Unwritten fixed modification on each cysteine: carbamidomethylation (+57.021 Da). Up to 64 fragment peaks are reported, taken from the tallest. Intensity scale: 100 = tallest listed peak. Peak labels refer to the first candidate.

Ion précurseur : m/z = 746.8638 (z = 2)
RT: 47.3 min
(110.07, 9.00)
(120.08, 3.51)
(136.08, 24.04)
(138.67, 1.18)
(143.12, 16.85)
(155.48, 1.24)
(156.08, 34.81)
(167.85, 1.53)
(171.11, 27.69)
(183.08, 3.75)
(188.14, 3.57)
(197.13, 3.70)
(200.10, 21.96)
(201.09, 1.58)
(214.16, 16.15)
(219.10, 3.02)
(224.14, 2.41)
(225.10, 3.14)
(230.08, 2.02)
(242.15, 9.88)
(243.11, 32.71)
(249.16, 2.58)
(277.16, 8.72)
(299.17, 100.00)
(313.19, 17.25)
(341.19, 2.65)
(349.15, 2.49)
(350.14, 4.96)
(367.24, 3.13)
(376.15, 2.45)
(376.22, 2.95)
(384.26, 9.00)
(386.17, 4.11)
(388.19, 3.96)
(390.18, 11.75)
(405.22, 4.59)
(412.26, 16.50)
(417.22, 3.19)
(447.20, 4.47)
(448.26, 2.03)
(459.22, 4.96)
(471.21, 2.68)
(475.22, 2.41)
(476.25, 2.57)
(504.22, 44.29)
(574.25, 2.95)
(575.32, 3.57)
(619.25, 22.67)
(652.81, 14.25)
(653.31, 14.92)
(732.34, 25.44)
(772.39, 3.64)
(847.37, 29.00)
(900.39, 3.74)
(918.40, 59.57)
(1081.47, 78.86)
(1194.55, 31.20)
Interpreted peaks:
y1+ +H	156.08
y2+ +S	243.11
y3+ +F	390.18
y4+ +G	447.20
y5+ +G	504.22
y6+ +D	619.25
y7+ +L	732.34
y8+ +D	847.37
y9+ +A	918.40
y10+ +Y	1081.47
y11+ +L	1194.55
b2+ +VA	171.11
b3+ +Q	299.17
b4+ +L	412.26
b5+ +Y	575.32
y2-H2O+	225.10
y9-H2O+	900.39
y12-H2O++	652.81
a2+	143.12
a4+	384.26
internal-AQ	200.10
internal-QL-CO	214.16
internal-DGG	230.08
internal-QL	242.15
internal-LY-CO	249.16
internal-LY	277.16
internal-AQL	313.19
internal-GGFS	349.15
internal-YAD	350.14
internal-QLY	405.22
immonium H	110.07
immonium F	120.08
immonium Y	136.08
y12-H2O++ M+1	653.31
Proposed peptide: VAQLYADLDGGFSH, probability 99%
Mods: none; Elemental formula: C67H97N17O22; Error: +9.1 ppm; Bond coverage: 12 of 13; From protein: Lanosterol 14-alpha demethylase (CYP51A1, Q16850); Organism: Homo sapiens; Residues the ladder does not order: V1-A2

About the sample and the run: The origin of the sample is Homo sapiens. Which fragmentation method? HCD.